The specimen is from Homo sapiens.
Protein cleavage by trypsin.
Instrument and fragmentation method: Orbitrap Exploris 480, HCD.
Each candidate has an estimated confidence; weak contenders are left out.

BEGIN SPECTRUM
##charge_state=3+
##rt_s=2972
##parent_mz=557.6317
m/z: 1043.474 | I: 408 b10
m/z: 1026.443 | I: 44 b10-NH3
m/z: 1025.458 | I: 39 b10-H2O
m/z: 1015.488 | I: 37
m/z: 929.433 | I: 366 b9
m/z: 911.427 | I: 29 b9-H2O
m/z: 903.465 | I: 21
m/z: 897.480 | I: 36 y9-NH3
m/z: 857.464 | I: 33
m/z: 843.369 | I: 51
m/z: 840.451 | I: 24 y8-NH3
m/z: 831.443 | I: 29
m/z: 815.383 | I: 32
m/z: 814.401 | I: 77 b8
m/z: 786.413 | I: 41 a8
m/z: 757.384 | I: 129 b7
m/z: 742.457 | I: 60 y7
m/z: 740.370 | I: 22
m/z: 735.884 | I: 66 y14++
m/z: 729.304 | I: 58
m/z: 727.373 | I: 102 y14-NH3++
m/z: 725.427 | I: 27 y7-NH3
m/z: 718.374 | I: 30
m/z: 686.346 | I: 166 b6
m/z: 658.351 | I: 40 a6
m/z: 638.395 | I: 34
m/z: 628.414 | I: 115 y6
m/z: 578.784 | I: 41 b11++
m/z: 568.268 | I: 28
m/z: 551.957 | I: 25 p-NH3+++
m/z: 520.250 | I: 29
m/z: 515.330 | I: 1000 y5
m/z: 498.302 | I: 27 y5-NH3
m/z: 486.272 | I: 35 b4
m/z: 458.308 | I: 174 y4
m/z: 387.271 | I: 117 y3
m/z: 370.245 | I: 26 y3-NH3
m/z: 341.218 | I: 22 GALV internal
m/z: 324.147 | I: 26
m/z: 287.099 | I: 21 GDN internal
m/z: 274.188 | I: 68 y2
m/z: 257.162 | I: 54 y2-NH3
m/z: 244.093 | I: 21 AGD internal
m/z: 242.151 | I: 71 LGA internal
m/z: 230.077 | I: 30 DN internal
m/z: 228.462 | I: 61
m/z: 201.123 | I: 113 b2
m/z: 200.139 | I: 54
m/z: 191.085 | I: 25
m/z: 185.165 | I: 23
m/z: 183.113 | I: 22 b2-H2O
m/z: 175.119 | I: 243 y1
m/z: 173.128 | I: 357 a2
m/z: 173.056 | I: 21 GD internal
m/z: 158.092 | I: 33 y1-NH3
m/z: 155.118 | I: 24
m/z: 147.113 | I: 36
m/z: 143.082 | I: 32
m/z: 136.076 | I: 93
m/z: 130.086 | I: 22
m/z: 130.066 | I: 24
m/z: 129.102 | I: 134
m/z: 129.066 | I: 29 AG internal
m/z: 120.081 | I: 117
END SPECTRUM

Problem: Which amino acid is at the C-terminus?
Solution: It is arginine (R).

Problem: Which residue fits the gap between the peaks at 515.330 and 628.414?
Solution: With a residue mass of 113.084, leucine or isoleucine (L/I) matches the gap of 113.084.

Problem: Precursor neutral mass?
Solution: It comes to 1669.873 Da, via (m/z − 1.00728) × 3.

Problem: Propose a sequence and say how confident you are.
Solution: SLERAEAGDNLGALVR
Confidence in the match: 99%